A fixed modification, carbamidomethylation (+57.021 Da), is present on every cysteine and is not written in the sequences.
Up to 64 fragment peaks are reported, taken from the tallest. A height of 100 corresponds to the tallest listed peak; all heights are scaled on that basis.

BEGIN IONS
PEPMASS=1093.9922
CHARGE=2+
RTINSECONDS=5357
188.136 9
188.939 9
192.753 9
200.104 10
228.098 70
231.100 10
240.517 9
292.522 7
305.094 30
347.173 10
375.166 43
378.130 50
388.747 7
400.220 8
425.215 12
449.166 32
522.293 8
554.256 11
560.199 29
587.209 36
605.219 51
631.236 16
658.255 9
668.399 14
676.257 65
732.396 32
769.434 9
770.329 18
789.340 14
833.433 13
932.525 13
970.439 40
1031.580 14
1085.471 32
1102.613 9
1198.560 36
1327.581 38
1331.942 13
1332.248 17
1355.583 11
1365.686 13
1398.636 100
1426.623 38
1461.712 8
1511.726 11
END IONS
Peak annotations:
425.215 → y_3+
554.256 → y_4+
770.329 → y_6+
970.439 → y_8+
1085.471 → y_9+
1198.560 → y_10+
1398.636 → y_12+
1511.726 → y_13+
228.098 → b_2+
375.166 → b_3+
605.219 → b_5+
676.257 → b_6+
789.340 → b_7+
587.209 → b_5-H2O+
200.104 → a_2+
347.173 → a_3+
378.130 → int FDD
449.166 → int AFDD
Assignment: [+27.9949]-QAFDDAIAELDSLSEESYR [strong]
Chemical formula: C93H139N23O38
Monoisotopic mass: 2185.9651 Da
Precursor error: +2.2 ppm
Share of listed intensity explained: 61%
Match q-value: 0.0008
Protein match: 14-3-3 domain-containing protein (SMACR_04577, A0A8S9A2I6)
Location: 177-195
Protein's organism: Sordaria macrospora
Order not shown by the fragments: Q1-A2, A8-E9, S12-L13, S14-E15, S17-R19

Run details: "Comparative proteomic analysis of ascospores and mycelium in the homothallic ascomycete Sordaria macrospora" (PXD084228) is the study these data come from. Species sampled: Sordaria macrospora. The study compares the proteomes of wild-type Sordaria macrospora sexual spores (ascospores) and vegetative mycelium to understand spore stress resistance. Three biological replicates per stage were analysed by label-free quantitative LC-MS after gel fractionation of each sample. Experimental condition: genotype: wild type; medium: SWG medium. Enzyme: trypsin. The instrument was Q Exactive HF, and the fragmentation method was HCD.